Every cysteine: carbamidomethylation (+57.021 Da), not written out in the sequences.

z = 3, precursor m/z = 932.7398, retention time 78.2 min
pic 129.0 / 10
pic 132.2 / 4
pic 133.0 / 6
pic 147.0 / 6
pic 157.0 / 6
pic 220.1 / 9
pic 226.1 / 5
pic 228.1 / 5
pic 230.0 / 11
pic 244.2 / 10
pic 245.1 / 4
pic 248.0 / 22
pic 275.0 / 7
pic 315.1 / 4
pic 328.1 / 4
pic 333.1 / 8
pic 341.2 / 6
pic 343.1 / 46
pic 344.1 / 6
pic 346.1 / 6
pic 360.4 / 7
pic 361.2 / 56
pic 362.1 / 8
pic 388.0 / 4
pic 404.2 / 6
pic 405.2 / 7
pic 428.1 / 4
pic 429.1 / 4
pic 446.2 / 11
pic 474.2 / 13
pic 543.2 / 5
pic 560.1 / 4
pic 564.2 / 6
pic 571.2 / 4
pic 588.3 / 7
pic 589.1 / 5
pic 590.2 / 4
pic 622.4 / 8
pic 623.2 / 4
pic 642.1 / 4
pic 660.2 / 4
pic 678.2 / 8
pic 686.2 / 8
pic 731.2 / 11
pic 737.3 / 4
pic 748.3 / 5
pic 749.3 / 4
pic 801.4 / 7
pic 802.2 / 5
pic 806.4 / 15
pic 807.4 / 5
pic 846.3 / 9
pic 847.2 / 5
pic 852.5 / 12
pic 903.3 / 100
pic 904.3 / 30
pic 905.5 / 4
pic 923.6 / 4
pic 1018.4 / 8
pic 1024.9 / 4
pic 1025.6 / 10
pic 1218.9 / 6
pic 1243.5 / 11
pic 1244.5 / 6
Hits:
1. CSLINCPFTTCAKPQN[Deamidated]GPGQCCPK: 0.90
Molecular formula: C114H182N34O38S5 | Calculated mass: 2795.1958 Da | Explained intensity: 72% | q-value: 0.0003 | Protein: Kielin/chordin-like protein (Kcp, Q3U492)
Ions assigned: 147.0 = y1 +K, 244.2 = y2 +P, 404.2 = y3 +C, 564.2 = y4 +C, 846.3 = y7 +PGQ, 903.3 = y8 +G, 1018.4 = y9 +N[Deamidated], 1243.5 = y11 +PQ, 622.4 = y11^2, 686.2 = y12^2 +K, 852.5 = y15^2 +TCA, 248.0 = b2 +CS, 361.2 = b3 +L, 474.2 = b4 +I, 588.3 = b5 +N, 748.3 = b6 +C, 129.0 = y1-H2O, 226.1 = y2-H2O, 230.0 = b2-H2O, 343.1 = b3-H2O, 571.2 = b5-NH3, 133.0 = a1, 220.1 = a2, 333.1 = a3, 446.2 = a4, 731.2 = b6-NH3 or y6-H2O, 362.1 = b3 13C, 847.2 = y7 13C, 904.3 = y8 13C, 1244.5 = y11 13C

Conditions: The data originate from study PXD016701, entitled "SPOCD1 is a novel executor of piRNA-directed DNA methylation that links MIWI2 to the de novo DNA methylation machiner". Organism(s): Mus musculus. Sample details: material: foetal testis; time: embryonic day 16.5; genotype: Spocd1 HA-tagged (Spocd1HA/+); treatment: benzonase; extract: anti-HA immunoprecipitation. Enzymatic digestion was performed using trypsin. Fragmentation by HCD; spectra measured on Orbitrap Fusion Lumos. Fragment m/z values are accurate only to about 0.5.